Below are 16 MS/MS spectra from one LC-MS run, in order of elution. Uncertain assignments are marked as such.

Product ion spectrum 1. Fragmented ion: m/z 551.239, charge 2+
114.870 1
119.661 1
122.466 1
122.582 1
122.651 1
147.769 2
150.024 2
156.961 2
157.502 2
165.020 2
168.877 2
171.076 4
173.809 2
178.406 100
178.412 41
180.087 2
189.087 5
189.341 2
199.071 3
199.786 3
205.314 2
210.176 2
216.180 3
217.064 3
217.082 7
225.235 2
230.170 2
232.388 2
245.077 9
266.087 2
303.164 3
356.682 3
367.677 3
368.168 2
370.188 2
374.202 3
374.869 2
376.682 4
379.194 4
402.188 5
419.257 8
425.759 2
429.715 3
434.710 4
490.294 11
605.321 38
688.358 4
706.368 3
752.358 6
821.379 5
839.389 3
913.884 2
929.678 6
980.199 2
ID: [+304.2071]-NADM[+15.9949]SED - 0.98
Modified residues: a TMTpro tag on the N-terminus and oxidation on M4; Formula: C36[13C]7H69N9[15N]2O20S; Precursor neutral mass: 1100.463 Da
Peak assignments: 245.077 (y_2-H2O) | 419.257 (b_1) | 490.294 (b_2) | 605.321 (b_3) | 688.358 (b_4-CH4SO) | 752.358 (b_4) | 821.379 (b_5-H2O) | 839.389 (b_5)

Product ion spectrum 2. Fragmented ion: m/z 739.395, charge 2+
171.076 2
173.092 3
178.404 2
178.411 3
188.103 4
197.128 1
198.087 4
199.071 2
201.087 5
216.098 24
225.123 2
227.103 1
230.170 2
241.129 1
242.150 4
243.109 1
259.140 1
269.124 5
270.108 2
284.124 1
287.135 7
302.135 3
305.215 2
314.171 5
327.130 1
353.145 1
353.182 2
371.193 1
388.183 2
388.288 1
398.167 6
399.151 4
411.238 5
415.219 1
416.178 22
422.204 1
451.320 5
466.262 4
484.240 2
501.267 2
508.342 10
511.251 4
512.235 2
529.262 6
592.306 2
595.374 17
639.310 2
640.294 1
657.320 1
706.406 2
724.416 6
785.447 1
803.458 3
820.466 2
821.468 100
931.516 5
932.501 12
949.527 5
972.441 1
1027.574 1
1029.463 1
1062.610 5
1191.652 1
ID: NTAELQPESGK[+304.2071] - 0.99
Modified residues: a TMTpro tag on K11; Formula: C56[13C]7H105N15[15N]2O23; Precursor neutral mass: 1476.775 Da
Peak assignments: 173.092 (internal TA) | 188.103 (a_2) | 198.087 (b_2-H2O) | 199.071 (b_2-NH3) | 201.087 (internal AE) | 216.098 (b_2) | 227.103 (internal PE) | 242.150 (internal LQ) | 259.140 (a_3) | 269.124 (b_3-H2O) | 270.108 (b_3-NH3) | 284.124 (internal TAE-H2O) | 287.135 (b_3) | 302.135 (internal TAE) | 305.215 (intact tag) | 314.171 (internal AEL) | 353.182 (internal ELQ-H2O) | 371.193 (internal ELQ) | 388.183 (a_4) | 398.167 (b_4-H2O) | 399.151 (b_4-NH3) | 411.238 (y_5++) | 415.219 (internal TAEL) | 416.178 (b_4) | 451.320 (y_1) | 466.262 (y_6-H2O++) | 501.267 (a_5) | 508.342 (y_2) | 511.251 (b_5-H2O) | 512.235 (b_5-NH3) | 529.262 (b_5) | 595.374 (y_3) | 639.310 (b_6-H2O) | 640.294 (b_6-NH3) | 657.320 (b_6) | 706.406 (y_4-H2O) | 724.416 (y_4) | 803.458 (y_5-H2O) | 821.468 (y_5) | 931.516 (y_6-H2O) | 932.501 (y_6-NH3) | 949.527 (y_6) | 1062.610 (y_7) | 1191.652 (y_8)

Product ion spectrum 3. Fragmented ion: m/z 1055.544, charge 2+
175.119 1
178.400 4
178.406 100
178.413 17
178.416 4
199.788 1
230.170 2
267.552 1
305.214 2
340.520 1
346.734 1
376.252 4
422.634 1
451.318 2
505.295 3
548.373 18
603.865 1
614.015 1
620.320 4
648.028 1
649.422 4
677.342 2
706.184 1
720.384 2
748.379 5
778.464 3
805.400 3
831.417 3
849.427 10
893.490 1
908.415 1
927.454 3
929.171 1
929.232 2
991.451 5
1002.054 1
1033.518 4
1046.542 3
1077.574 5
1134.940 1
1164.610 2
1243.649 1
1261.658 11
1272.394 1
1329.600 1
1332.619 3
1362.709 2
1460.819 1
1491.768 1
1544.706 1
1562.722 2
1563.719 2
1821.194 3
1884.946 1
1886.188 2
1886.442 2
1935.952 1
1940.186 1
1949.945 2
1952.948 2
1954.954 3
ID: [+304.2071]-AEDGATPSPSN[+0.9840]ETPK[+304.2071] - 0.99
Modified residues: a TMTpro tag on the N-terminus, deamidation on N11 and a TMTpro tag on K15; Formula: C77[13C]14H146N18[15N]4O34; Precursor neutral mass: 2109.073 Da
Peak assignments: 305.214 (intact tag) | 376.252 (b_1) | 451.318 (y_1) | 505.295 (b_2) | 548.373 (y_2) | 620.320 (b_3) | 649.422 (y_3) | 677.342 (b_4) | 720.384 (a_5) | 748.379 (b_5) | 778.464 (y_4) | 831.417 (b_6-H2O) | 849.427 (b_6) | 893.490 (y_5) | 1033.518 (b_8) | 1046.542 (parent-H2O++) | 1077.574 (y_7) | 1164.610 (y_8) | 1243.649 (y_9-H2O) | 1261.658 (y_9) | 1332.619 (b_11) | 1362.709 (y_10) | 1544.706 (b_13-H2O) | 1562.722 (b_13) | 1563.719 (b_13 iso1)

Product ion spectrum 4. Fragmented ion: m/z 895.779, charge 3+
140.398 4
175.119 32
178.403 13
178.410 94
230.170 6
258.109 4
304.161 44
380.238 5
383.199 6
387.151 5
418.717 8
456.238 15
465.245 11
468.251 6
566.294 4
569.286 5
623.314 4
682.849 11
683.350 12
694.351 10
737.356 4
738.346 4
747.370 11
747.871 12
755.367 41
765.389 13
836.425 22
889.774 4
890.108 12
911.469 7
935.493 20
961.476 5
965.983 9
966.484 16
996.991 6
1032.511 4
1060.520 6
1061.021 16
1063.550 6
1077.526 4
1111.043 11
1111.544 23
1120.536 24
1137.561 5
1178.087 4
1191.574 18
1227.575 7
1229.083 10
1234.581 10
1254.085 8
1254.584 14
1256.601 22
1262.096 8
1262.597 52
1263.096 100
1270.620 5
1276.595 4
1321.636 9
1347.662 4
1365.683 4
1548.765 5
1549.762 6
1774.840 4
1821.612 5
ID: [+304.2071]-C[+57.0215]TGAAAVQEELNPERPPGAEER - 0.99
Modified residues: a TMTpro tag on the N-terminus and carbamidomethylation on C1; Formula: C105[13C]7H182N32[15N]2O40S; Precursor neutral mass: 2684.315 Da
Peak assignments: 175.119 (y_1) | 258.109 (internal QE) | 304.161 (y_2) | 387.151 (internal QEE) | 456.238 (y_8++) | 465.245 (b_1) | 566.294 (b_2) | 569.286 (y_10++) | 623.314 (b_3) | 682.849 (y_12++) | 683.350 (y_12++ iso1) | 694.351 (b_4) | 737.356 (y_7-H2O) | 738.346 (y_7-NH3) | 747.370 (y_13++) | 747.871 (y_13++ iso1) | 755.367 (y_7) | 765.389 (b_5) | 836.425 (b_6) | 889.774 (parent-H2O+++) | 890.108 (parent-NH3+++) | 911.469 (y_8) | 935.493 (b_7) | 965.983 (b_15++) | 966.484 (b_15++ iso1) | 1060.520 (y_20++) | 1063.550 (b_8) | 1111.043 (y_21++) | 1111.544 (y_21++ iso1) | 1120.536 (y_10-NH3) | 1137.561 (y_10) | 1234.581 (y_11-NH3) | 1321.636 (b_10) | 1347.662 (y_12-NH3) | 1548.765 (b_12) | 1549.762 (b_12 iso1)

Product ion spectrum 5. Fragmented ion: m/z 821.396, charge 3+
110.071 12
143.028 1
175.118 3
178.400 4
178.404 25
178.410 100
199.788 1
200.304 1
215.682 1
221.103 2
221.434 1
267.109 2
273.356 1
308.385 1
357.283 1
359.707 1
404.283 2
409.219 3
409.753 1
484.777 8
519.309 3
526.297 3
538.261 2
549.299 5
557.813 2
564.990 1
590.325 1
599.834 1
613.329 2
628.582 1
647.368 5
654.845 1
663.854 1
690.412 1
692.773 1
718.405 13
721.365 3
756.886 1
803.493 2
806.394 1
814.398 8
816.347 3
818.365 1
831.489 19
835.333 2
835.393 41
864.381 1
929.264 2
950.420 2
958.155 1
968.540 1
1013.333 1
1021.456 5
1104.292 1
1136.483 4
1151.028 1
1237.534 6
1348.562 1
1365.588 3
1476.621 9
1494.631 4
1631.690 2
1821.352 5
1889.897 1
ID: [+304.2071]-VDQALHT[+27.9949]QTDADPAEEYAR - 0.90
Modified residues: a TMTpro tag on the N-terminus and formylation on T7; Formula: C98[13C]7H161N27[15N]2O39; Precursor neutral mass: 2461.166 Da
Peak assignments: 110.071 (Imm-H) | 175.118 (y_1) | 267.109 (internal HT[+27.9949]) | 404.283 (b_1) | 409.219 (y_3) | 484.777 (b_6++) | 519.309 (b_2) | 538.261 (y_4) | 549.299 (b_7++) | 613.329 (b_8++) | 647.368 (b_3) | 654.845 (b_9-H2O++) | 663.854 (b_9++) | 690.412 (a_4) | 718.405 (b_4) | 721.365 (b_10++) | 756.886 (b_11++) | 803.493 (a_5) | 814.398 (b_12++) | 816.347 (y_14++) | 818.365 (y_7-NH3) | 831.489 (b_5) | 835.393 (y_7) | 864.381 (y_15-NH3++) | 950.420 (y_8) | 968.540 (b_6) | 1021.456 (y_9) | 1136.483 (y_10) | 1237.534 (y_11) | 1348.562 (y_12-NH3) | 1365.588 (y_12) | 1476.621 (y_13-H2O) | 1494.631 (y_13) | 1631.690 (y_14)

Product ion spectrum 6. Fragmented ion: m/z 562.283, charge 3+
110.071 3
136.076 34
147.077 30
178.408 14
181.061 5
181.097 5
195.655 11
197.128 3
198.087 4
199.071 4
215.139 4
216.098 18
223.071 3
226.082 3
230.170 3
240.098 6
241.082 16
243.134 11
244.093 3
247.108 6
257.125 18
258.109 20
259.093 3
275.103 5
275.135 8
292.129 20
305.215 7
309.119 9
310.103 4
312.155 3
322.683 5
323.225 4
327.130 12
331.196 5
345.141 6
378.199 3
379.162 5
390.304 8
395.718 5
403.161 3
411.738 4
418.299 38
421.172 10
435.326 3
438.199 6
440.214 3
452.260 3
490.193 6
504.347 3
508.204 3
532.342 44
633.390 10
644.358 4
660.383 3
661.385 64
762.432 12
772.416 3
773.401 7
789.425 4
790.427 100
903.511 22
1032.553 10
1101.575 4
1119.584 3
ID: [+304.2071]-INEELESQYQQ - 0.99
Modified residues: a TMTpro tag on the N-terminus; Formula: C66[13C]7H114N16[15N]2O27; Precursor neutral mass: 1683.827 Da
Peak assignments: 136.076 (Imm-Y) | 147.077 (y_1) | 198.087 (internal SQ-H2O) | 215.139 (internal EL-CO) | 216.098 (internal SQ) | 226.082 (internal NE-H2O) | 241.082 (internal EE-H2O) | 243.134 (internal EL) | 244.093 (internal NE) | 257.125 (y_2-H2O) | 258.109 (y_2-NH3) | 259.093 (internal EE) | 275.135 (y_2) | 292.129 (internal QY) | 305.215 (intact tag) | 327.130 (internal ESQ-H2O) | 345.141 (internal ESQ) | 379.162 (internal SQY) | 390.304 (a_1) | 418.299 (b_1) | 421.172 (y_3-NH3) | 438.199 (y_3) | 504.347 (a_2) | 508.204 (internal ESQY) | 532.342 (b_2) | 633.390 (a_3) | 644.358 (b_3-NH3) | 661.385 (b_3) | 762.432 (a_4) | 772.416 (b_4-H2O) | 773.401 (b_4-NH3) | 790.427 (b_4) | 903.511 (b_5) | 1032.553 (b_6) | 1101.575 (b_7-H2O) | 1119.584 (b_7)

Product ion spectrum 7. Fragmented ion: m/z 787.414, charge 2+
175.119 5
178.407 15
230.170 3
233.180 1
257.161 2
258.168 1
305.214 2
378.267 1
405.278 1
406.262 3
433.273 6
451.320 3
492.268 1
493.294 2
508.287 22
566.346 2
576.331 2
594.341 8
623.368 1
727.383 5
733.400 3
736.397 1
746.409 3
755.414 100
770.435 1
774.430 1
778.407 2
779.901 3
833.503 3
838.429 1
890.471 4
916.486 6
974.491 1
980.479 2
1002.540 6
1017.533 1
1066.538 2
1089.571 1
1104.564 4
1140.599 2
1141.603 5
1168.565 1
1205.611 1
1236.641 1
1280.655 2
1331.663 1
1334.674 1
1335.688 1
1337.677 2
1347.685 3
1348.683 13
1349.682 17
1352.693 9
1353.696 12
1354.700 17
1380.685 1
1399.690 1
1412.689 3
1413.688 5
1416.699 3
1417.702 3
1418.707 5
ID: [+304.2071]-TSTPM[+15.9949]IDSFVR - 0.98
Modified residues: a TMTpro tag on the N-terminus and oxidation on M5; Formula: C62[13C]7H113N15[15N]2O22S; Precursor neutral mass: 1572.813 Da
Peak assignments: 175.119 (y_1) | 257.161 (y_2-NH3) | 305.214 (intact tag) | 378.267 (a_1) | 406.262 (b_1) | 493.294 (b_2) | 508.287 (y_4) | 566.346 (a_3) | 576.331 (b_3-H2O) | 594.341 (b_3) | 736.397 (y_6) | 755.414 (parent-CH4SO++) | 774.430 (b_5-CH4SO) | 778.407 (parent-H2O++) | 838.429 (b_5) | 916.486 (y_8-CH4SO) | 980.479 (y_8) | 1002.540 (b_7-CH4SO) | 1017.533 (y_9-CH4SO) | 1066.538 (b_7) | 1089.571 (b_8-CH4SO) | 1104.564 (y_10-CH4SO) | 1168.565 (y_10) | 1236.641 (b_9-CH4SO)

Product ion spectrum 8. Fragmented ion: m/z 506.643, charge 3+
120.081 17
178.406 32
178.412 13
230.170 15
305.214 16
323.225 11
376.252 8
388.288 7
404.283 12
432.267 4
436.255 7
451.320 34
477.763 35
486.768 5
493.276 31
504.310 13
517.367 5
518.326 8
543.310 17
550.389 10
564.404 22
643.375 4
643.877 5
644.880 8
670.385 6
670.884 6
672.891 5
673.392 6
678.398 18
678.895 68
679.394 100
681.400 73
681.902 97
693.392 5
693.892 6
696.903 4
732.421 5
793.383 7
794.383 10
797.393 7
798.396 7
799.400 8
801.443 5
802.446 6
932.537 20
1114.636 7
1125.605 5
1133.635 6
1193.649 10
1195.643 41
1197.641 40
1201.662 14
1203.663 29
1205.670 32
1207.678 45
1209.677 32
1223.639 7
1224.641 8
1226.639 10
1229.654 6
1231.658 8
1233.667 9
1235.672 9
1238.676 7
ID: [+304.2071]-VINSVDIK[+304.2071], carrying a sodium ion in place of a proton (+21.982 Da) at an undetermined site - 0.40
Precursor neutral mass: 1516.907 Da
Peak assignments: 305.214 (intact tag) | 404.283 (b_1) | 451.320 (y_1) | 517.367 (b_2) | 564.404 (y_2) | 1114.636 (y_7)

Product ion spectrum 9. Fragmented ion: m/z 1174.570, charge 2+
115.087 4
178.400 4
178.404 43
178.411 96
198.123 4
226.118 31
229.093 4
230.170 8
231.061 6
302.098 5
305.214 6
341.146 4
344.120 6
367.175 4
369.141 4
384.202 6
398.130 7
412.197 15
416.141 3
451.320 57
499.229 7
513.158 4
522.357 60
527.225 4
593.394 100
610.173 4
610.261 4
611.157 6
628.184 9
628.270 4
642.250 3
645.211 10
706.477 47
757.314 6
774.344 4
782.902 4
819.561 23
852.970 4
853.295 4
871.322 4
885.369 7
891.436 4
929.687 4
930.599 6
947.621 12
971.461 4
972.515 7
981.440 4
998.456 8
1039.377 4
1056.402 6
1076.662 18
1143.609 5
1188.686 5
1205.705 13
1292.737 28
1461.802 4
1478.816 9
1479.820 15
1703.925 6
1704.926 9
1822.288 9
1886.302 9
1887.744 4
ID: DDANNDPQWSEEQLIAAK[+304.2071] - 0.99
Modified residues: a TMTpro tag on K18; Formula: C94[13C]7H155N25[15N]2O37; Precursor neutral mass: 2347.125 Da
Peak assignments: 198.123 (internal PQ-CO) | 226.118 (internal PQ) | 229.093 (internal NN) | 231.061 (b_2) | 302.098 (b_3) | 305.214 (intact tag) | 341.146 (internal DPQ) | 344.120 (internal NND) | 398.130 (b_4-H2O) | 412.197 (internal PQW) | 416.141 (b_4) | 451.320 (y_1) | 499.229 (internal PQWS) | 513.158 (b_5-NH3) | 522.357 (y_2) | 527.225 (internal DPQW) | 593.394 (y_3) | 628.184 (b_6-NH3) | 628.270 (internal PQWSE) | 645.211 (b_6) | 706.477 (y_4) | 757.314 (internal PQWSEE) | 819.561 (y_5) | 853.295 (b_8-NH3) | 930.599 (y_6-NH3) | 947.621 (y_6) | 1039.377 (b_9-NH3) | 1056.402 (b_9) | 1076.662 (y_7) | 1188.686 (y_8-NH3) | 1205.705 (y_8) | 1292.737 (y_9) | 1461.802 (y_10-NH3) | 1478.816 (y_10) | 1479.820 (y_10 iso1) | 1703.925 (y_12) | 1704.926 (y_12 iso1)

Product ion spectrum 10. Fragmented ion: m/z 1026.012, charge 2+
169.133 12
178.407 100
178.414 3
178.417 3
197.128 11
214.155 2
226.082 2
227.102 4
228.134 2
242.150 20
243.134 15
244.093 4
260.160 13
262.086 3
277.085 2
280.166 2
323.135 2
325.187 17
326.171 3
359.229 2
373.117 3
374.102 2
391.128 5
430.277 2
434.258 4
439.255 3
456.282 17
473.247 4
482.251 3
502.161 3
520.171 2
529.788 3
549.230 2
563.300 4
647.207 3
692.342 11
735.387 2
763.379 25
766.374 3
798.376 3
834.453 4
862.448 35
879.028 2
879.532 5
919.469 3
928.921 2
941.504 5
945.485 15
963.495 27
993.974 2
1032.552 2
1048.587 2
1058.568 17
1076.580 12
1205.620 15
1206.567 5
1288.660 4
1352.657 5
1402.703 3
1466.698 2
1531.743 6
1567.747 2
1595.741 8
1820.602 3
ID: [+304.2071]-EEEAVTIEM[+15.9949]NEPVQL - 0.99
Modified residues: a TMTpro tag on the N-terminus and oxidation on M9; Formula: C81[13C]7H144N18[15N]2O33S; Precursor neutral mass: 2050.009 Da
Peak assignments: 169.133 (internal PV-CO) | 197.128 (internal PV) | 226.082 (internal NE-H2O) | 227.102 (internal EP) | 228.134 (internal VQ) | 242.150 (y_2-H2O) | 243.134 (y_2-NH3) | 244.093 (internal NE) | 260.160 (y_2) | 262.086 (internal M[+15.9949]N) | 277.085 (internal EM[+15.9949]) | 325.187 (internal PVQ) | 326.171 (internal EPV) | 359.229 (y_3) | 373.117 (internal EM[+15.9949]N-H2O) | 391.128 (internal EM[+15.9949]N) | 434.258 (b_1) | 439.255 (y_4-NH3) | 456.282 (y_4) | 520.171 (internal EM[+15.9949]NE) | 563.300 (b_2) | 692.342 (b_3) | 735.387 (a_4) | 763.379 (b_4) | 834.453 (a_5) | 862.448 (b_5) | 945.485 (b_6-H2O) | 963.495 (b_6) | 1048.587 (a_7) | 1058.568 (b_7-H2O) | 1076.580 (b_7) | 1205.620 (b_8) | 1288.660 (b_9-CH4SO) | 1352.657 (b_9) | 1402.703 (b_10-CH4SO) | 1466.698 (b_10) | 1531.743 (b_11-CH4SO) | 1567.747 (a_11) | 1595.741 (b_11)

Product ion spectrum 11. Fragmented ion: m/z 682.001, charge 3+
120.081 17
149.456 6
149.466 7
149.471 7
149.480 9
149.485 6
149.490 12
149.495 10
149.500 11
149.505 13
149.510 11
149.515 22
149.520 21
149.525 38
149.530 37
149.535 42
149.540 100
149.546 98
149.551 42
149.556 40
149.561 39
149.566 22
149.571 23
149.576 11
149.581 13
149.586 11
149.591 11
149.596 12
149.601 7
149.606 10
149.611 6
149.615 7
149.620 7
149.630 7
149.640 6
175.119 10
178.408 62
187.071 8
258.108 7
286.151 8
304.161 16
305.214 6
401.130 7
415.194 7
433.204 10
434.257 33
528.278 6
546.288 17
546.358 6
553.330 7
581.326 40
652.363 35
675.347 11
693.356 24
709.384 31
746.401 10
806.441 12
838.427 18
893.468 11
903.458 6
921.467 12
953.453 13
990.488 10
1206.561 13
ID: [+304.2071]-EFAGEDTS[-18.0106]DLFLEER - 0.50 / [+304.2071]-EFAGEDT[-18.0106]SDLFLEER - 0.25 / [+304.2071]-EFAGEDTSD[-18.0106]LFLEER - 0.15
Precursor neutral mass: 2042.981 Da
Peak assignments, taking the likeliest candidate: 120.081 (Imm-F) | 175.119 (y_1) | 258.108 (internal AGE) | 286.151 (y_2-H2O) | 304.161 (y_2) | 305.214 (intact tag) | 401.130 (internal DTS[-18.0106]D) | 415.194 (y_3-H2O) | 433.204 (y_3) | 434.257 (b_1) | 528.278 (y_4-H2O) | 546.288 (y_4) | 553.330 (a_2) | 581.326 (b_2) | 652.363 (b_3) | 675.347 (y_5-H2O) | 693.356 (y_5) | 709.384 (b_4) | 806.441 (y_6) | 838.427 (b_5) | 903.458 (y_7-H2O) | 921.467 (y_7) | 953.453 (b_6) | 990.488 (y_8) | 1206.561 (y_10)

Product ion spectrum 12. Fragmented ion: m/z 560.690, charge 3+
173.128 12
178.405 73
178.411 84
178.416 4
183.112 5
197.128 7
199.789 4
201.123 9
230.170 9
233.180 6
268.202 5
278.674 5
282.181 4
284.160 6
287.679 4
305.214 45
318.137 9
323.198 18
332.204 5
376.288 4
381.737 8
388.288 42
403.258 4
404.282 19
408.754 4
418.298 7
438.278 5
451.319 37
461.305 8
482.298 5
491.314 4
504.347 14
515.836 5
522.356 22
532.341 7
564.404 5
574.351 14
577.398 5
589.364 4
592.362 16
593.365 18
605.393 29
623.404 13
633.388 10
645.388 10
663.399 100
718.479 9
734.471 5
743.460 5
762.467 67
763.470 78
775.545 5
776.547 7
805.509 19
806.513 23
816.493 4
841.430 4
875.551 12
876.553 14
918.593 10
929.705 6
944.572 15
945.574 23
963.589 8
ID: [+304.2071]-VSTAVLS[-18.0106]ITAK[+304.2071] - 0.60 / [+304.2071]-VSTAVLSIT[-18.0106]AK[+304.2071] - 0.25
Precursor neutral mass: 1679.048 Da
Peak assignments, taking the likeliest candidate: 282.181 (internal VLS[-18.0106]) | 284.160 (internal S[-18.0106]IT) | 305.214 (intact tag) | 376.288 (a_1) | 403.258 (y_5++) | 404.282 (b_1) | 451.319 (y_1) | 491.314 (b_2) | 504.347 (y_2-H2O) | 522.356 (y_2) | 574.351 (b_3-H2O) | 592.362 (b_3) | 605.393 (y_3-H2O) | 623.404 (y_3) | 645.388 (b_4-H2O) | 663.399 (b_4) | 718.479 (y_4-H2O) | 734.471 (a_5) | 762.467 (b_5) | 805.509 (y_5) | 875.551 (b_6) | 918.593 (y_6) | 944.572 (b_7)

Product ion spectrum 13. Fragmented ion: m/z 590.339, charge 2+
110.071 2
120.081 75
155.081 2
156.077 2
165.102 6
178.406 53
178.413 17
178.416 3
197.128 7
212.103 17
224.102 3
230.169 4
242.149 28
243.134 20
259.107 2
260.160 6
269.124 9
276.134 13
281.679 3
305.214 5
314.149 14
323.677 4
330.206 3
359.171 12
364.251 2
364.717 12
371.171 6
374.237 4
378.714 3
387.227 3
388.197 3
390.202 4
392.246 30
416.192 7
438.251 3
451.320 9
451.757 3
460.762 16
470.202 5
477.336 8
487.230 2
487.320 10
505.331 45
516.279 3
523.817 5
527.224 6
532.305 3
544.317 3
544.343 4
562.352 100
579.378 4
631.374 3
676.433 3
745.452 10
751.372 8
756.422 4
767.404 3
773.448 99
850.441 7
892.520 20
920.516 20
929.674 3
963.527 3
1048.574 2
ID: [+304.2071]-SIGPNFQL - 0.99
Modified residues: a TMTpro tag on the N-terminus; Formula: C48[13C]7H87N11[15N]2O15; Precursor neutral mass: 1178.663 Da
Peak assignments: 120.081 (Imm-F) | 155.081 (internal GP) | 212.103 (internal PN) | 242.149 (y_2-H2O) | 243.134 (y_2-NH3) | 260.160 (y_2) | 269.124 (internal GPN) | 276.134 (internal FQ) | 305.214 (intact tag) | 359.171 (internal PNF) | 364.251 (a_1) | 390.202 (y_3-NH3) | 392.246 (b_1) | 416.192 (internal GPNF) | 477.336 (a_2) | 487.230 (internal PNFQ) | 487.320 (b_2-H2O) | 505.331 (b_2) | 544.343 (b_3-H2O) | 562.352 (b_3) | 745.452 (a_5) | 756.422 (b_5-NH3) | 773.448 (b_5) | 892.520 (a_6) | 920.516 (b_6) | 1048.574 (b_7)

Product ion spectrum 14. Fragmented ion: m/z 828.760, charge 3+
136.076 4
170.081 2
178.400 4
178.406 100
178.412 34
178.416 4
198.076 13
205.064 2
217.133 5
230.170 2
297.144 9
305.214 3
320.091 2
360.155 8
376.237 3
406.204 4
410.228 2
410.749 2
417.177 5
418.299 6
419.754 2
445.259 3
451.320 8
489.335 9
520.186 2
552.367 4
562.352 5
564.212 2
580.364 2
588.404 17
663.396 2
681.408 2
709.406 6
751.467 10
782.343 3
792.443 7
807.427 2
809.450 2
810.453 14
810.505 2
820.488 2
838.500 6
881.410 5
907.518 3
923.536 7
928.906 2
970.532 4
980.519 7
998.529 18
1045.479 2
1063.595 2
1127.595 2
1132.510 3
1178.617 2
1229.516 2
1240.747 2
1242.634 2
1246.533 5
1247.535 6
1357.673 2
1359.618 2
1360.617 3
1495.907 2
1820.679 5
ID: [+304.2071]-IAVYSC[+57.0215]PFDGM[+15.9949]IT[+27.9949]ETK[+304.2071] - 0.45 / [+304.2071]-IAVYSC[+57.0215]PFDGM[+15.9949]ITET[+27.9949]K[+304.2071] - 0.40
Precursor neutral mass: 2483.258 Da
Peak assignments, taking the likeliest candidate: 136.076 (Imm-Y) | 305.214 (intact tag) | 320.091 (internal DGM[+15.9949]) | 360.155 (internal PFD) | 417.177 (internal PFDG) | 418.299 (b_1) | 451.320 (y_1) | 489.335 (b_2) | 520.186 (internal C[+57.0215]PFD) | 552.367 (y_2) | 564.212 (internal PFDGM[+15.9949]) | 588.404 (b_3) | 663.396 (y_3-H2O) | 681.408 (y_3) | 751.467 (b_4) | 792.443 (y_4-H2O) | 807.427 (parent-CH4SO+++) | 810.453 (y_4) | 810.505 (a_5) | 820.488 (b_5-H2O) | 838.500 (b_5) | 923.536 (y_5) | 970.532 (a_6) | 980.519 (b_6-H2O) | 998.529 (b_6) | 1063.595 (y_7-CH4SO) | 1127.595 (y_7) | 1178.617 (y_8-CH4SO) | 1242.634 (parent++) | 1357.673 (b_9)

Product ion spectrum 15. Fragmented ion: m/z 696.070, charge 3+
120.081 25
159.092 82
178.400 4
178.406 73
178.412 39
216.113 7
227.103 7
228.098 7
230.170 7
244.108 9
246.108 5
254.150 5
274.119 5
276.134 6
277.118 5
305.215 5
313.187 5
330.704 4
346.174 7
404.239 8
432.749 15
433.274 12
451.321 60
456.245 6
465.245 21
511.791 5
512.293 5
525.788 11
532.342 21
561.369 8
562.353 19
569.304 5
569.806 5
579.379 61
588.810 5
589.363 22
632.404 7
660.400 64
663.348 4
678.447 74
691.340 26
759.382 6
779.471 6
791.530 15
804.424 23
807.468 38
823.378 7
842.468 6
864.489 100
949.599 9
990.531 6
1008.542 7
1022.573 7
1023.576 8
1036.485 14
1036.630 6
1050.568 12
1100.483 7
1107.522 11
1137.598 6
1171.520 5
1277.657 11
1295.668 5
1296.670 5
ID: IK[+304.2071]NM[+15.9949]GSWASLVQK[+304.2071] - 0.65 / IK[+304.2071]NM[+15.9949]GWSASLVQK[+304.2071] - 0.35
Precursor neutral mass: 2085.188 Da
Peak assignments, taking the likeliest candidate: 159.092 (Imm-W) | 274.119 (internal SW) | 305.215 (intact tag) | 404.239 (b_4++) | 432.749 (b_5++) | 451.321 (y_1) | 561.369 (y_2-H2O) | 562.353 (y_2-NH3) | 569.304 (b_7++) | 569.806 (b_7++ iso1) | 579.379 (y_2) | 678.447 (y_3) | 779.471 (a_4) | 791.530 (y_4) | 807.468 (b_4) | 864.489 (b_5) | 949.599 (y_6) | 1137.598 (b_7) | 1277.657 (b_9-H2O) | 1295.668 (b_9) | 1296.670 (b_9 iso1)

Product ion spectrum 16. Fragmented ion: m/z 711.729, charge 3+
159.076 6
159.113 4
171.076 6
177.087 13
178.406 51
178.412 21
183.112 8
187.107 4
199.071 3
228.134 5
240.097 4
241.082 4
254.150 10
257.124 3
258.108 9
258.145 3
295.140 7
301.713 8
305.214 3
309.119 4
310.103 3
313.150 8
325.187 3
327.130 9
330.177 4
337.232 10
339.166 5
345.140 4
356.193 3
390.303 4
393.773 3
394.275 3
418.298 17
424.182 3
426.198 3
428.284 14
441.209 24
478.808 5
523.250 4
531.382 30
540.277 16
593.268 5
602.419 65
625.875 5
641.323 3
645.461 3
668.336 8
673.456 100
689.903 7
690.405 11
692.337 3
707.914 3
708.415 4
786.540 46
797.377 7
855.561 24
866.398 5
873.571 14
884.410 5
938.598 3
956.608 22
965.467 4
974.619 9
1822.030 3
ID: [+304.2071]-LIAALSTPSQQVQESVAS - 0.90
Modified residues: a TMTpro tag on the N-terminus; Formula: C86[13C]7H158N22[15N]2O32; Precursor neutral mass: 2132.165 Da
Peak assignments: 159.076 (y_2-H2O) | 159.113 (internal SV-CO) | 177.087 (y_2) | 187.107 (internal SV) | 228.134 (internal QV) | 240.097 (internal QE-H2O) | 257.124 (internal QQ) | 258.108 (internal QE) | 258.145 (y_3-H2O) | 295.140 (internal PSQ-H2O) | 305.214 (intact tag) | 313.150 (internal PSQ) | 327.130 (internal QES-H2O) | 345.140 (internal QES) | 356.193 (internal QQV) | 390.303 (a_1) | 418.298 (b_1) | 441.209 (internal PSQQ) | 531.382 (b_2) | 540.277 (internal PSQQV) | 602.419 (b_3) | 645.461 (a_4) | 668.336 (internal PSQQVQ) | 673.456 (b_4) | 786.540 (b_5) | 855.561 (b_6-H2O) | 873.571 (b_6) | 956.608 (b_7-H2O) | 974.619 (b_7)

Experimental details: Material from Homo sapiens was analysed. Conditions of this sample: strain: HCT116; material: cell lysate; extract: soluble fraction after 48-58 °C heat gradient; multiplexed treatments: water control, O-acetyl-ADP-ribose, ADP-ribose, nicotinamide, NAD, AMP (1 mM each). The protease used was trypsin. The instrument in this experiment was Orbitrap Fusion Lumos; ions were fragmented by HCD.